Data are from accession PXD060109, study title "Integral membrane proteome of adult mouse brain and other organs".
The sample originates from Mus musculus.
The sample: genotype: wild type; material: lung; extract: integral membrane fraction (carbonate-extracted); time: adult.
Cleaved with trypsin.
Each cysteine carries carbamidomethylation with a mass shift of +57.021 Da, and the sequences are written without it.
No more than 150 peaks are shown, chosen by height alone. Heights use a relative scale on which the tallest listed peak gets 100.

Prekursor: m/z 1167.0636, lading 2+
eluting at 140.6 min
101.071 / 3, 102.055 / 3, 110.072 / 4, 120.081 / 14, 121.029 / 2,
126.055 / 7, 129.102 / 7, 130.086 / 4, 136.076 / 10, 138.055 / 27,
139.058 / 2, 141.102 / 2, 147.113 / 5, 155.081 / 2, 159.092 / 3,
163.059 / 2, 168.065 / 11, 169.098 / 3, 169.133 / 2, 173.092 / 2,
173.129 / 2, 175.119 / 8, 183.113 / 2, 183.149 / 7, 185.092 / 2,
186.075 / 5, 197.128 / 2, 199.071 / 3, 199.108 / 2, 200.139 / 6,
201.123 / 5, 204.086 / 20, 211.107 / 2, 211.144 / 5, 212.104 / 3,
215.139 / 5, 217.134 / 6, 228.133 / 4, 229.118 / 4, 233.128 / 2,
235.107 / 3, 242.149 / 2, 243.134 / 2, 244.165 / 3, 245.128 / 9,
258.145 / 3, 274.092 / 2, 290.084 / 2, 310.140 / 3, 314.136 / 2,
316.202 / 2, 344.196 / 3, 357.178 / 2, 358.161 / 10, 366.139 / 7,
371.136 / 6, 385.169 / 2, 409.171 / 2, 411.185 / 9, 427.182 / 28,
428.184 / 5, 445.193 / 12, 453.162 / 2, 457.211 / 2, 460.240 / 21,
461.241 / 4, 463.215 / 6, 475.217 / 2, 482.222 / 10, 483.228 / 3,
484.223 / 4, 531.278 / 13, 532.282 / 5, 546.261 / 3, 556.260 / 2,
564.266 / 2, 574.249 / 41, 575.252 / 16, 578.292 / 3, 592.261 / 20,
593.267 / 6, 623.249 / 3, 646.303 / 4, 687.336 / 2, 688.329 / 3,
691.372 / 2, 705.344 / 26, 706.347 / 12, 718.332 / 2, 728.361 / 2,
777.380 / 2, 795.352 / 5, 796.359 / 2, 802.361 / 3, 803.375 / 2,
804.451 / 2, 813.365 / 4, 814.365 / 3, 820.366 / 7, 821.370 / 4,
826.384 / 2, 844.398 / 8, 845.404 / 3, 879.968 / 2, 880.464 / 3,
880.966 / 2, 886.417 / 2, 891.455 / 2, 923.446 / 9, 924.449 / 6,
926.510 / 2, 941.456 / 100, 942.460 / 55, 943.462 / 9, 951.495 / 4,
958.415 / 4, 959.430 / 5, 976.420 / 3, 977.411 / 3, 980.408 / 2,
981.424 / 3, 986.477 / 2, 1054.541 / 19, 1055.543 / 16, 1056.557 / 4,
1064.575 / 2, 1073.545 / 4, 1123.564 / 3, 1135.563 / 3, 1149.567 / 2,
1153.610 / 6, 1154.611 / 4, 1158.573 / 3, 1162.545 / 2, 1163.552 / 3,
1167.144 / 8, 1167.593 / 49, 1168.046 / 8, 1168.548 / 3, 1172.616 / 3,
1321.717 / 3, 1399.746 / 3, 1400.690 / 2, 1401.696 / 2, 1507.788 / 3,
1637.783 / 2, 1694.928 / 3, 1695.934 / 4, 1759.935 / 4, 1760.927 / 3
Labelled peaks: 147.113 y1 +K | 460.240 y4 +PSE | 531.278 y5 +A | 646.303 y6 +D | 844.398 y8 +PT | 941.456 y9 +P | 1054.541 y10 +L | 1153.610 y11 +V | 229.118 b2 +[Formyl]-SL | 358.161 b3 +E | 445.193 b4 +S | 592.261 b5 +F | 705.344 b6 +L | 820.366 b7 +D | 980.408 b8 +C | 129.102 y1-18 | 130.086 y1-17 | 258.145 y2-18 | 923.446 y9-18 | 211.107 b2-18 | 427.182 b4-18 | 574.249 b5-18 | 687.336 b6-18 | 802.361 b7-18 | 201.123 a2 | 564.266 a5 | 141.102 int AP-28 | 169.098 int AP | 183.149 int LP-28 | 185.092 int PS | 199.108 int PT | 211.144 int LP | 215.139 int LE-28 | 235.107 int SF | 243.134 int LE | 314.136 int PTD | 385.169 int PTDA | 411.185 int PPTD | 463.215 int SFLD | 482.222 int PPTDA | 102.055 immonium E | 120.081 immonium F | 428.184 b4-18 iso1 | 461.241 y4 iso1 | 483.228 int PPTDA iso1 | 532.282 y5 iso1 | 575.252 b5-18 iso1 | 593.267 b5 iso1 | 706.347 b6 iso1 | 821.370 b7 iso1 | 845.404 y8 iso1 | 924.449 y9-18 iso1 | 942.460 y9 iso1 | 943.462 y9 iso2 | 1055.543 y10 iso1 | 1154.611 y11 iso1
What it could be:
- [Formyl]-SLESFLDCSLVLPPTDAPSEK 90%
Elemental formula: C102H161N23O37S | Monoisotopic mass: 2332.1144 Da | Intensity explained: 60% | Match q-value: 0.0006 | Organism: Mus musculus | Neutral mass: 2332.113 Da | Stretches of unproven order: S1-L2, S9-L10, P14-T15, P18-E20